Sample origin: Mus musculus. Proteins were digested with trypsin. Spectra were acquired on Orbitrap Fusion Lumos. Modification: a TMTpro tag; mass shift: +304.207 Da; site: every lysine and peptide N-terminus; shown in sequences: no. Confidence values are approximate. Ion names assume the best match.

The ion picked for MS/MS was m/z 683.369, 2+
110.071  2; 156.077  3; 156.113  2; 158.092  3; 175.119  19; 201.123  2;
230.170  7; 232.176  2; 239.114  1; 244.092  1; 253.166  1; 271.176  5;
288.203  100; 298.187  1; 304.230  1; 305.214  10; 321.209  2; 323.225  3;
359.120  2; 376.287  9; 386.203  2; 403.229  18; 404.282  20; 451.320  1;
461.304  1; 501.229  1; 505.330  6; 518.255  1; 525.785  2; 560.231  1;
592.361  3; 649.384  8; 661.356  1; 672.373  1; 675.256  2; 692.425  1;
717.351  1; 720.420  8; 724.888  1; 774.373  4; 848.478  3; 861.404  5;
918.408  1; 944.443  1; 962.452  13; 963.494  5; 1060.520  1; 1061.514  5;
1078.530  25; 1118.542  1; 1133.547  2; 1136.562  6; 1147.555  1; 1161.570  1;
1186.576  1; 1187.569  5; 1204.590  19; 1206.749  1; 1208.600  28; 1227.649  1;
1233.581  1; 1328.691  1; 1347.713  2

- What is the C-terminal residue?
  Arginine, written R.

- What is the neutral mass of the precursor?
  1364.723 Da, from (m/z − 1.00728) × 2.

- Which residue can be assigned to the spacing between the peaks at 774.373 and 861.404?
  The observed gap, 87.031, agrees with the residue mass of serine (S), 87.032.

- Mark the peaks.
  158.092 is y1-NH3 | 175.119 is y1 | 244.092 is int(QD) | 271.176 is y2-NH3 | 288.203 is y2 | 305.214 is whole tag | 359.120 is int(QDD) | 376.287 is a1 | 386.203 is y3-NH3 | 403.229 is y3 | 404.282 is b1 | 501.229 is y4-NH3 | 505.330 is b2 | 518.255 is y4 | 592.361 is b3 | 649.384 is b4 | 692.425 is a5 | 717.351 is y6 | 720.420 is b5 | 774.373 is y7 | 848.478 is b6 | 861.404 is y8 | 944.443 is y9-H2O | 962.452 is y9 | 1060.520 is b8-H2O | 1061.514 is b8-NH3 | 1078.530 is b8

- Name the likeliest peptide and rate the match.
  1. VTSGAQDDLR: high

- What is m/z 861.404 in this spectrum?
  The ion observed at m/z 861.404 is y8. It represents the last 8 residues (SGAQDDLR), charge 1+.

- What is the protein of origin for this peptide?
  Mitochondrial inner membrane m-AAA protease component paraplegin (Spg7, Q3ULF4), residues 643 to 652.